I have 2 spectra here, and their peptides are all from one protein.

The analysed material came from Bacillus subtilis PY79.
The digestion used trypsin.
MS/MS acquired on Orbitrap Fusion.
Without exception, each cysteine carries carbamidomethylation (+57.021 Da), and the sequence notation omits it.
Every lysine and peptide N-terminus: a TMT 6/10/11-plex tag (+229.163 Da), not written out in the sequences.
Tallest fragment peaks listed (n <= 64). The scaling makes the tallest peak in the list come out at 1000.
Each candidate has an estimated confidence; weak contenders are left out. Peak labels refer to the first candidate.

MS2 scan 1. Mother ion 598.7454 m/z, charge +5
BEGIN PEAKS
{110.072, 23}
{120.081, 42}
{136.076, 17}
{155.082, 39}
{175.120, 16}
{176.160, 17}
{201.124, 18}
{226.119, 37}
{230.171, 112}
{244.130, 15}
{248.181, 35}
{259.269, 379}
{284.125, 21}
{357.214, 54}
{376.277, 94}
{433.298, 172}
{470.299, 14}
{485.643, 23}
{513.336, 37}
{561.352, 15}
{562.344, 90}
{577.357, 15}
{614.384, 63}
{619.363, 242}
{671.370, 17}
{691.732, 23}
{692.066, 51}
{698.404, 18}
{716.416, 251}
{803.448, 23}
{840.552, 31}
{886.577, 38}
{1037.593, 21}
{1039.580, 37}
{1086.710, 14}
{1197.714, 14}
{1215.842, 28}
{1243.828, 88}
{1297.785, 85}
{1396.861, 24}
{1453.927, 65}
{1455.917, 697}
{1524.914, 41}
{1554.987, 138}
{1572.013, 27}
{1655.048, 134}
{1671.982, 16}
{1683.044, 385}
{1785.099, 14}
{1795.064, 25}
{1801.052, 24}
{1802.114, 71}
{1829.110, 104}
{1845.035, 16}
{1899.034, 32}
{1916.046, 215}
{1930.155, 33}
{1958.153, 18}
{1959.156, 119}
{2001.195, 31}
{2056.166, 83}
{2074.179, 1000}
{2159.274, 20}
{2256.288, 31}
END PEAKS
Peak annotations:
ion	m/z
y1	376.28
y2	433.30
y3	562.34
y4	619.36
y5	716.42
y6	803.45
b4	886.58
b5	1243.83
b7	1455.92
b8	1554.99
b9	1683.04
b11	1959.16
b12	2074.18
b12(2+)	1037.59
b12(3+)	692.07
y5-H2O	698.40
b12-H2O	2056.17
b14-H2O	2256.29
a5	1215.84
a9	1655.05
PG internal	155.08
IS internal	201.12
PGE internal	284.13
imm(F)	120.08
tag ion	230.17
Call: GKLEKPDVQFEDISPGEGK, probability 0.99

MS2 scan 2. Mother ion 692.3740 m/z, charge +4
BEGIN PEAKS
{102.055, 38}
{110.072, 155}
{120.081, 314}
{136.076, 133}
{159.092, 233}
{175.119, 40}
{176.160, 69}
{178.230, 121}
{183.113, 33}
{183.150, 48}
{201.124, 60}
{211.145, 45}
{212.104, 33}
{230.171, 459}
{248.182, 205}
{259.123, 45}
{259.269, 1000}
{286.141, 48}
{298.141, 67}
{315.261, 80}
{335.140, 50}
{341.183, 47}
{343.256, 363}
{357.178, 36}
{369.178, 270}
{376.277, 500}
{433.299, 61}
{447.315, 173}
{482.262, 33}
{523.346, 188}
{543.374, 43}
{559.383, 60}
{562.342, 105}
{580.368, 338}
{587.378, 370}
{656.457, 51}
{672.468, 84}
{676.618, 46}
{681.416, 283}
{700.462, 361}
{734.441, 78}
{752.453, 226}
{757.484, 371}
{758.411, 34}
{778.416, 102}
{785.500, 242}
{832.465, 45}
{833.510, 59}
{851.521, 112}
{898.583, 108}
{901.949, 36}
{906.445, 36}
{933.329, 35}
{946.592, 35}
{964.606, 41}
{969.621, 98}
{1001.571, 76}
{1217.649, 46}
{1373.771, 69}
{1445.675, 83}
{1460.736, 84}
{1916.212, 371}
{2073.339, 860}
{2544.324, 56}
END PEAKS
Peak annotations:
ion	m/z
y1	376.28
y2	523.35
y3	580.37
y4	681.42
y5	752.45
y6	851.52
y7	964.61
b1	343.26
b3	587.38
b4	700.46
b5	757.48
b7	1001.57
b9	1217.65
b11	1460.74
y5-H2O	734.44
y6-H2O	833.51
y7-H2O	946.59
a1	315.26
a3	559.38
a4	672.47
imm(E)	102.06
imm(F)	120.08
tag ion	230.17
Call: IPFIGPM(+15.99)SENEDNILVATGFK, probability 0.99

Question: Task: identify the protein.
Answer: Putative Rieske 2Fe-2S iron-sulfur protein YhfW (yhfW, O07622).

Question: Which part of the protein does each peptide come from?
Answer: IPFIGPMSENEDNILVATGFK (342-362), GKLEKPDVQFEDISPGEGK (419-437).

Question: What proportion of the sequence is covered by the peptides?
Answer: A total of 40 of 509 residues (8%).